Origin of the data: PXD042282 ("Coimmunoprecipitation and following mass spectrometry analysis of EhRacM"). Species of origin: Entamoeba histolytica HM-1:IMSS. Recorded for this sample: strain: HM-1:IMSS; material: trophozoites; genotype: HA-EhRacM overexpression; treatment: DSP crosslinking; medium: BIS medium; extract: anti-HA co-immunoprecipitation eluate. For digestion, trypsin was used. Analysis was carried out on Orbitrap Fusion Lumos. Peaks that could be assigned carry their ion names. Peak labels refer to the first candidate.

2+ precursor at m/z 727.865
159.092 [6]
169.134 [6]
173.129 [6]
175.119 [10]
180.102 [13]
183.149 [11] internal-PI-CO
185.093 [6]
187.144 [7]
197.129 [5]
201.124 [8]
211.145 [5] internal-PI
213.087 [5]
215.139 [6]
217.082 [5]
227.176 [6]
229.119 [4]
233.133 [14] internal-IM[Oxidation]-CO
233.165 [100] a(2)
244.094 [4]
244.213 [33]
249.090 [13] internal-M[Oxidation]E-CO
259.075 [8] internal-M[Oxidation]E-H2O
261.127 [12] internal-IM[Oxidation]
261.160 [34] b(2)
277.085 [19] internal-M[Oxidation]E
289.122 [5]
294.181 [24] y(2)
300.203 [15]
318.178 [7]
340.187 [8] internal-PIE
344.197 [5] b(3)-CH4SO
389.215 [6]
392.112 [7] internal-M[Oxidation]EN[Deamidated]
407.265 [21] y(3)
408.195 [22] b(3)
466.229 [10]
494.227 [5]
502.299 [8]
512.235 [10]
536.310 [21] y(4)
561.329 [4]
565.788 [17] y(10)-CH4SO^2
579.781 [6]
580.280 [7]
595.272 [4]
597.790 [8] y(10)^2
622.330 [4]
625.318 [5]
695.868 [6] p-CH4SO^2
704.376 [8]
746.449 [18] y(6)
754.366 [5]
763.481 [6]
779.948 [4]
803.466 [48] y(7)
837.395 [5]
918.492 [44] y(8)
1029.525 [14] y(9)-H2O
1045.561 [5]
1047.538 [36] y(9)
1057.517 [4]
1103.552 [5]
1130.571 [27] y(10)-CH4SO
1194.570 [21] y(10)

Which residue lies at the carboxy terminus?
Lysine, K.

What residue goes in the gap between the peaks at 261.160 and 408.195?
The observed gap, 147.035, agrees with the residue mass of methionine (M) with oxidation, 147.035.

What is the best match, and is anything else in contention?
FIM[Oxidation]EN[Deamidated]GPIELFK
Reliability: 0.99

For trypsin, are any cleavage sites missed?
None were missed.

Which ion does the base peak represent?
mz=233.165; ion=a(2); description=the first 2 residues (FI), charge 1+, minus CO